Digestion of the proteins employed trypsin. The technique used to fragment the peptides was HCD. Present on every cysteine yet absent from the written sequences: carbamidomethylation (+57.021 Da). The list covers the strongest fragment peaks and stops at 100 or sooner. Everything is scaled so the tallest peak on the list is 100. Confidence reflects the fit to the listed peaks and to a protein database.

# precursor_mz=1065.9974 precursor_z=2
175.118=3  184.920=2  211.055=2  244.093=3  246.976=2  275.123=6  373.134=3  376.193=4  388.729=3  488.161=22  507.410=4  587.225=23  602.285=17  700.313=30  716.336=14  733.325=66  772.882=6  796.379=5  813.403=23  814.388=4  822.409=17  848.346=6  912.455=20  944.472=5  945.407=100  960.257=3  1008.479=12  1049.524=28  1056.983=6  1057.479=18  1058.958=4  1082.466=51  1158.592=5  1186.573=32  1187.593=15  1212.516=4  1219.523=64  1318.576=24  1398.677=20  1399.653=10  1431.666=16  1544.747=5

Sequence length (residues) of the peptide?
Number of residues: 18.

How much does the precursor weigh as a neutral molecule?
The neutral mass is 2129.980 Da, from (m/z − 1.00728) × 2.

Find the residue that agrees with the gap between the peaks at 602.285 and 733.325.
The gap is 131.040, which matches methionine (M), residue mass 131.040.

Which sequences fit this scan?
DEQDVLLVHHPDMPENSR (confident)

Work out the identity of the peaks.
ion	m/z
y1	175.118
QD internal	244.093
HH internal	275.123
b3	373.134
y3	376.193
b4	488.161
b5	587.225
y5	602.285
b6	700.313
y12++	716.336
y6	733.325
y13++	772.882
b7-NH3	796.379
b7	813.403
y14++	822.409
y7	848.346
b8	912.455
y8	945.407
y17++	1008.479
b9	1049.524
parent-H2O++	1056.983
parent-NH3++	1057.479
y9	1082.466
a10	1158.592
b10	1186.573
y10	1219.523
y11	1318.576
b12	1398.677
y12	1431.666
y13	1544.747

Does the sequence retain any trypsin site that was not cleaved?
None.

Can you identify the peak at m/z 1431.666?
The peak at m/z 1431.666 is the ion y12, which here means the last 12 residues (LVHHPDMPENSR), charge 1+.